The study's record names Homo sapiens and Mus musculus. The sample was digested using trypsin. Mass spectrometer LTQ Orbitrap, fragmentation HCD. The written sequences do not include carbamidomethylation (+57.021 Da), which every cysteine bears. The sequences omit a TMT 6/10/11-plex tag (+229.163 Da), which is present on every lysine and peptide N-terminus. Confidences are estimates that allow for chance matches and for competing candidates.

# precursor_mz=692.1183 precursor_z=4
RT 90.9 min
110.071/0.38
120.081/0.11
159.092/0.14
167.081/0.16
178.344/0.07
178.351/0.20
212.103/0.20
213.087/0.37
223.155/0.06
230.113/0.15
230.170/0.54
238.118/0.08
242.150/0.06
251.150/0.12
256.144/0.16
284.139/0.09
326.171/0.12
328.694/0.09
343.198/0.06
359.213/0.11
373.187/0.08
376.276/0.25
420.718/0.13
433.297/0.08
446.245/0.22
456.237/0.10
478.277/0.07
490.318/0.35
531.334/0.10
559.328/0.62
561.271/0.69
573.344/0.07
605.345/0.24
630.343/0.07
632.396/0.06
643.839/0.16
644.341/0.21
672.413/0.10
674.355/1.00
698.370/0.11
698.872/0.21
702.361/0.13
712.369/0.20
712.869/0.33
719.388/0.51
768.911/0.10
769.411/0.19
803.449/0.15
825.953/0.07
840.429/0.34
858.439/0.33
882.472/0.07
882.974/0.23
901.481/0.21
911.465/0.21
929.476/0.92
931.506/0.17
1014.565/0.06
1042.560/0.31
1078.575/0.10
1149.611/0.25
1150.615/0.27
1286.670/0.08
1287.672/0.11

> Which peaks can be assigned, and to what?
Imm-H = 110.071, Imm-F = 120.081, Imm-W = 159.092, whole tag = 230.170, b1 = 359.213, int(PFQ) = 373.187, y1 = 376.276, b2 = 446.245, int(HLLN) = 478.277, y2 = 490.318, a3 = 531.334, b3 = 559.328, y3 = 605.345, b9²⁺ = 643.839, b9²⁺ isotope = 644.341, y4-NH3 = 702.361, b10²⁺ = 712.369, b10²⁺ isotope = 712.869, y4 = 719.388, b11²⁺ = 768.911, b5 = 803.449, b13²⁺ = 882.472, b6 = 931.506, b7 = 1078.575, b8 = 1149.611, b8 isotope = 1150.615, b9 = 1286.670, b9 isotope = 1287.672

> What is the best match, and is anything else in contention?
ESLPFQFAHHLLNPWNDNK - confident

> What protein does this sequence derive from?
3'-5' RNA helicase YTHDC2 (YTHDC2, Q9H6S0, Homo sapiens), residues 1377 to 1395; the same sequence is also encoded elsewhere (other genes: 1).

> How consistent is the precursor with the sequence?
That is an error of -1.8 ppm, since the calculated m/z is 692.1196.